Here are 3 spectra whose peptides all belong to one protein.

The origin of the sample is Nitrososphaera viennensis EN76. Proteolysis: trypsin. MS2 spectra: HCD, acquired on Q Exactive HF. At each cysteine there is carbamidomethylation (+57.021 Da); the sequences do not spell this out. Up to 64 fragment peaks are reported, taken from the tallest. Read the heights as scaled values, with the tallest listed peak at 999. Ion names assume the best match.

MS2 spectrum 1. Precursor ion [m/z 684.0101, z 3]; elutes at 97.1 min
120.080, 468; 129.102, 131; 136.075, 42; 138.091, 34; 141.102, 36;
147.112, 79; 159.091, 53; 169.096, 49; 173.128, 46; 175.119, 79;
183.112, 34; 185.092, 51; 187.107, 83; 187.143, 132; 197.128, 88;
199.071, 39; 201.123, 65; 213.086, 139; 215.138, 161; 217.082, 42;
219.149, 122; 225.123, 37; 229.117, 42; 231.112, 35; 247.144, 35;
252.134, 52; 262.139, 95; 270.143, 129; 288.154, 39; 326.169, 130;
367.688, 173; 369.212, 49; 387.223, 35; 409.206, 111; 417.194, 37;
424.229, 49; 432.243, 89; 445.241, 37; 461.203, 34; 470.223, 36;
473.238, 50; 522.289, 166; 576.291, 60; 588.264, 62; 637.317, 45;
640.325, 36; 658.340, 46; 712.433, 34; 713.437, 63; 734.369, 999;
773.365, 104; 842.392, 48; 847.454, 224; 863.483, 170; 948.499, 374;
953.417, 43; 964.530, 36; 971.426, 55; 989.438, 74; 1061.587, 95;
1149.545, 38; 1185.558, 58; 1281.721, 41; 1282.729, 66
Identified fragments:
  147.112 y1
  262.139 y2
  409.206 y3
  522.289 y4
  637.317 y5
  734.369 y6
  367.688 y6^2+
  847.454 y7
  424.229 y7^2+
  948.499 y8
  1061.587 y9
  187.107 b2
  288.154 b3
  387.223 b4
  658.340 b7
  773.365 b8
  989.438 b10
  129.102 y1-18
  169.096 b2-18
  270.143 b3-18
  369.212 b4-18
  640.325 b7-18
  842.392 b9-18
  971.426 b10-18
  1185.558 b12-18
  173.128 int(TV-28)
  183.112 int(TV-18)
  185.092 int(PD-28)
  187.143 int(LT-28)
  197.128 int(LT-18)
  199.071 int(SE-18)
  201.123 int(TV)
  213.086 int(PD)
  215.138 int(LT)
  217.082 int(SE)
  229.117 int(VE)
  326.169 int(LPD)
  417.194 int(STVE)
  473.238 int(PDLF)
  588.264 int(PDLFD)
  120.080 F immonium
Possible sequences: {"VSTVEAADSELTLPDLFDK": "99%"}

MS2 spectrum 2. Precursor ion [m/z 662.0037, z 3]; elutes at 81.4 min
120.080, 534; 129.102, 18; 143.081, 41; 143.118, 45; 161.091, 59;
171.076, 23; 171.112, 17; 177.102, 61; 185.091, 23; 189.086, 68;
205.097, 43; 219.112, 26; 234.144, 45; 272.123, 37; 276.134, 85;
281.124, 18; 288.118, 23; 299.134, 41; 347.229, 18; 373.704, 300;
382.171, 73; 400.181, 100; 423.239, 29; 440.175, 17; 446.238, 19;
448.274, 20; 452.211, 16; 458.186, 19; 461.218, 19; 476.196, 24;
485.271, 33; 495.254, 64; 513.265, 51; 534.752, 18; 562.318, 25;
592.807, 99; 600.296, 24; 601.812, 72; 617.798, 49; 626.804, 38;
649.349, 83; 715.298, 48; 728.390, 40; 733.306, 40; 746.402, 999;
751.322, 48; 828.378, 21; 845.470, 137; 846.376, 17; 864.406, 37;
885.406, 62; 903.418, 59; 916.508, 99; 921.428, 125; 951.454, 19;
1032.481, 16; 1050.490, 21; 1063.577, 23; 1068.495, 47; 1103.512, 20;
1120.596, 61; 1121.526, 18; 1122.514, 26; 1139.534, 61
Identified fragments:
  234.144 y2
  347.229 y3
  448.274 y4
  562.318 y5
  649.349 y6
  746.402 y7
  373.704 y7^2+
  845.470 y8
  423.239 y8^2+
  916.508 y9
  1063.577 y10
  1120.596 y11
  189.086 b2
  476.196 b5
  751.322 b8
  864.406 b9
  921.428 b10
  1068.495 b11
  1139.534 b12
  129.102 y1-18
  728.390 y7-18
  171.076 b2-18
  272.123 b3-18
  458.186 b5-18
  733.306 b8-18
  903.418 b10-18
  1050.490 b11-18
  1121.526 b12-18
  161.091 a2
  143.118 int(GI-28)
  171.112 int(GI)
  177.102 int(GF-28)
  185.091 int(PS)
  205.097 int(GF)
  219.112 int(FA)
  276.134 int(FAG)
  281.124 int(PSN-18)
  288.118 int(TGE)
  299.134 int(PSN)
  400.181 int(PSNT)
  513.265 int(PSNTI)
  600.296 int(PSNTIS)
  120.080 F immonium
Possible sequences: {"STTGEFAGIGFAVPSNTISK": "99%"}

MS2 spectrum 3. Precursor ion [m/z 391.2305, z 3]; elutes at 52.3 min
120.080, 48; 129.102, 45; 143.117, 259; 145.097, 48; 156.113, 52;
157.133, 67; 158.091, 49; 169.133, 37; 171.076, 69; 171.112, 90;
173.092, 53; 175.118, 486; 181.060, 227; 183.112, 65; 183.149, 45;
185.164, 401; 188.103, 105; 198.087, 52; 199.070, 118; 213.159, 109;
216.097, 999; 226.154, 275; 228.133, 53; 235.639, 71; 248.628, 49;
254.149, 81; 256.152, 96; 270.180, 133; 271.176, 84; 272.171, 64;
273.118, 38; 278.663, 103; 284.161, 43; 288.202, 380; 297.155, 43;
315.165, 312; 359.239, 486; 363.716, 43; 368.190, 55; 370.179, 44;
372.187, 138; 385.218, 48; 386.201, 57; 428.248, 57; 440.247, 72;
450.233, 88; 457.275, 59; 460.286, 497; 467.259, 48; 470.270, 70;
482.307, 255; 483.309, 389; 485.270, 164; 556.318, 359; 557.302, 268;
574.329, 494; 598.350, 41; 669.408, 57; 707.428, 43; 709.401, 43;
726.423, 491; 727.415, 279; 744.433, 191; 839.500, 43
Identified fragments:
  175.118 y1
  288.202 y2
  359.239 y3
  460.286 y4
  574.329 y5
  744.433 y7
  216.097 b2
  315.165 b3
  428.248 b4
  485.270 b5
  598.350 b6
  158.091 y1-17
  271.176 y2-17
  556.318 y5-18
  557.302 y5-17
  278.663 y5-18^2+
  669.408 y6-18
  726.423 y7-18
  363.716 y7-18^2+
  839.500 y8-18
  198.087 b2-18
  199.070 b2-17
  297.155 b3-18
  467.259 b5-18
  188.103 a2
  457.275 a5
  143.117 int(IG-28)
  145.097 int(TA-28)
  171.112 int(IG)
  173.092 int(TA)
  185.164 int(VI-28)
  213.159 int(VI)
  228.133 int(QV)
  270.180 int(VIG)
  386.201 int(GINT)
Possible sequences: {"SQVIGINTAIR": "99%"}

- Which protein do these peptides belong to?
  Putative 2-alkenal reductase (NVIE_011300, A0A060HP70).

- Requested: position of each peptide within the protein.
  VSTVEAADSELTLPDLFDK (68-86), SQVIGINTAIR (245-255), STTGEFAGIGFAVPSNTISK (256-275).

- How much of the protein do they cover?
  They cover 12% of the protein, 50 of its 406 residues.